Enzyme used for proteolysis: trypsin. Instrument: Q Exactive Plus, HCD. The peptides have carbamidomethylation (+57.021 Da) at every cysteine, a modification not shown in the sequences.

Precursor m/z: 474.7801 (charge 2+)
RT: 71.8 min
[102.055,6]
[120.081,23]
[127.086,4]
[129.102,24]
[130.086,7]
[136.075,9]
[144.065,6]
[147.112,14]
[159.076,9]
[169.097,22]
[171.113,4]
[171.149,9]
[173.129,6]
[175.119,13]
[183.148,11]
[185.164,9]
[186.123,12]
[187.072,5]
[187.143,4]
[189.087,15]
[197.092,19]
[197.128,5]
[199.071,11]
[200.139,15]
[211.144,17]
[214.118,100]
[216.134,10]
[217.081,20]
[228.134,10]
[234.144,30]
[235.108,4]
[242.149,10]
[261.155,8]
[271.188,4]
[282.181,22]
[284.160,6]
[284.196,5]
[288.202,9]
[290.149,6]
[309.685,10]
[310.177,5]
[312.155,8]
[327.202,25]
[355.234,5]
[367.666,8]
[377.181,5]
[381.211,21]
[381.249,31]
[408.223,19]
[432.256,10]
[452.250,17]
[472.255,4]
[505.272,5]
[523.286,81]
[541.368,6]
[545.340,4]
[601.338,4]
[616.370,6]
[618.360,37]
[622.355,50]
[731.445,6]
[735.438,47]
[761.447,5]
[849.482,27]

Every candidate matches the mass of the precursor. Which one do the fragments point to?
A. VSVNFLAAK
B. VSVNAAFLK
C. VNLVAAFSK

(C)
b and y ions matched in the spectrum: 2 for A, 2 for B and 10 for C.

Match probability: 99%
Labelled peaks:
120.08 → imm(F)
129.10 → y1-H2O+
130.09 → y1-NH3+
147.11 → y1+
171.11 → int. VA
186.12 → a2+
197.09 → b2-NH3+
200.14 → int. NL-CO
214.12 → b2+
216.13 → y2-H2O+
228.13 → int. NL
234.14 → y2+
235.11 → int. FS
242.15 → int. VAA
284.20 → int. LVA
290.15 → int. AAF
310.18 → b3-NH3+
327.20 → b3+
355.23 → int. LVAA
377.18 → int. AAFS
381.21 → y3+
452.25 → y4+
505.27 → y5-H2O+
523.29 → y5+
622.36 → y6+
735.44 → y7+
849.48 → y8+